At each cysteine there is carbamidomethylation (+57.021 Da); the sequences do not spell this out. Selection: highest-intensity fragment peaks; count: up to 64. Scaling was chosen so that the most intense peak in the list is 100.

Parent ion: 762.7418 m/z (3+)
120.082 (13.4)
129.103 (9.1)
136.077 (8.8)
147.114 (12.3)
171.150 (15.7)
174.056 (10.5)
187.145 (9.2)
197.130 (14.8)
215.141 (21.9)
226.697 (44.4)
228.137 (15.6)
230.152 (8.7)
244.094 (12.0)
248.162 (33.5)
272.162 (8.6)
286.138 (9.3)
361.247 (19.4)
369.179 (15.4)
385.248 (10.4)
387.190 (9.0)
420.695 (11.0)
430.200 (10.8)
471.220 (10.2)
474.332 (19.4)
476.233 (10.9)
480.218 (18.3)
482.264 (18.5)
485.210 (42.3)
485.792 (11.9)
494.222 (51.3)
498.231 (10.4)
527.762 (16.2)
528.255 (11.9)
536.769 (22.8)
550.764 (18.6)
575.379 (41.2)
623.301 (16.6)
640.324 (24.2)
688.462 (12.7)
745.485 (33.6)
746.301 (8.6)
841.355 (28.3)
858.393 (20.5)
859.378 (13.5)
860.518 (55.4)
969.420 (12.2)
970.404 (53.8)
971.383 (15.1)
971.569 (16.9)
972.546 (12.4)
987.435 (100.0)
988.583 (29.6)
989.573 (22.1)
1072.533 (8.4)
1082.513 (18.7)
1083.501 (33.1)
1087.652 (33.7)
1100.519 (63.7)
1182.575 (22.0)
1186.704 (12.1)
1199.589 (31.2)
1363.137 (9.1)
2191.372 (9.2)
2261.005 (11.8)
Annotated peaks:
m/z 147.11: y1
m/z 248.16: y2
m/z 361.25: y3
m/z 474.33: y4
m/z 575.38: y5
m/z 688.46: y6
m/z 745.49: y7
m/z 860.52: y8
m/z 988.58: y9
m/z 1087.65: y10
m/z 1186.70: y11
m/z 640.32: b5
m/z 858.39: b6
m/z 987.44: b7
m/z 494.22: b7^2
m/z 1100.52: b8
m/z 550.76: b8^2
m/z 1199.59: b9
m/z 129.10: y1-18
m/z 230.15: y2-18
m/z 476.23: b4-17
m/z 623.30: b5-17
m/z 420.70: b6-18^2
m/z 969.42: b7-18
m/z 970.40: b7-17
m/z 1082.51: b8-18
m/z 1083.50: b8-17
m/z 1182.58: b9-17
m/z 1072.53: a8
m/z 187.15: internal IT-28
m/z 197.13: internal IT-18
m/z 215.14: internal IT
m/z 228.14: internal LN
m/z 244.09: internal QD
m/z 272.16: internal GIT
m/z 385.25: internal GITL
m/z 387.19: internal DGIT
m/z 120.08: imm. F
Proposed peptide: QLNHFW[+31.9898]EIVVQDGITLITK
ID confidence: 90%
PTMs: dioxidation on W6 | Molecular formula: C105H164N26O31 | Calculated mass: 2285.2056 Da | Bond coverage: 14 of 18 | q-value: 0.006 | Protein match: X-ray repair cross-complementing protein 5 (XRCC5, P13010) | Position in protein: 670-688 | Organism: Homo sapiens | Precursor neutral mass: 2285.204 Da | Residues the ladder does not order: Q1-F5

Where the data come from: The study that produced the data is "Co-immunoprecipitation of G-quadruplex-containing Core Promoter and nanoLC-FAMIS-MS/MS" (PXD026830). The sample was sourced from Homo sapiens. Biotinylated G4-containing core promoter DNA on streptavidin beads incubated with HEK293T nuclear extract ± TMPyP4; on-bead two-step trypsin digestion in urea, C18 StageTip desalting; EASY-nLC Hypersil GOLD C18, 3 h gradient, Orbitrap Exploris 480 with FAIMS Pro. Sample conditions: strain: HEK293T; material: nuclear extract; extract: pull-down with biotinylated G4-containing core promoter DNA; treatment: vehicle (DMSO). The proteins were cleaved with trypsin. Acquisition: HCD on Orbitrap Exploris 480.